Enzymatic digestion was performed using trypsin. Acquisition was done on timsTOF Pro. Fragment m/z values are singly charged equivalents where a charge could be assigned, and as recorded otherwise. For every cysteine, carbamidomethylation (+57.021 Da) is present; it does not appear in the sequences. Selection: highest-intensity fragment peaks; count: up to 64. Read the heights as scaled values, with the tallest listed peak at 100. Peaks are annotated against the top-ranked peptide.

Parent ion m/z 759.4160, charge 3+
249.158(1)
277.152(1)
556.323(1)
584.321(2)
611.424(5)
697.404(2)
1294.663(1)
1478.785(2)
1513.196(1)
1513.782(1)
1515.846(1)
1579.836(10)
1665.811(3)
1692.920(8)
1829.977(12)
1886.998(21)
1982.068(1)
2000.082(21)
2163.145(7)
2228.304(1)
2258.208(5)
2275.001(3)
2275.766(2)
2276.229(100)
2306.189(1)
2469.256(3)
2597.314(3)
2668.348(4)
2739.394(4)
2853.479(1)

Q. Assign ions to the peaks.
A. 611.42 = y5, 1294.66 = y10, 1478.79 = y12 +AL, 1579.84 = y13 +T, 1692.92 = y14 +L, 1829.98 = y15 +H, 1887.00 = y16 +G, 2000.08 = y17 +I, 2163.15 = y18 +Y, 277.15 = b2 +LY, 584.32 = b5 +IGH, 697.40 = b6 +L, 1665.81 = b14, 1982.07 = y17-H2O, 249.16 = a2, 556.32 = a5, 2276.23 = p

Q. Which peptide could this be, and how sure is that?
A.
#1 LYIGHLTALCHDRDPLILR, probability 99%

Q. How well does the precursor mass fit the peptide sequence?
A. Taking 759.4159 as the calculated m/z, the error equals +0.1 ppm.

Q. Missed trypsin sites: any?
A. No cut occurred after R13, so the count is 1.

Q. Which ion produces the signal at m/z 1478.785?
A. The identity of the m/z 1478.785 peak is y12: the last 12 residues (ALCHDRDPLILR), charge 1+.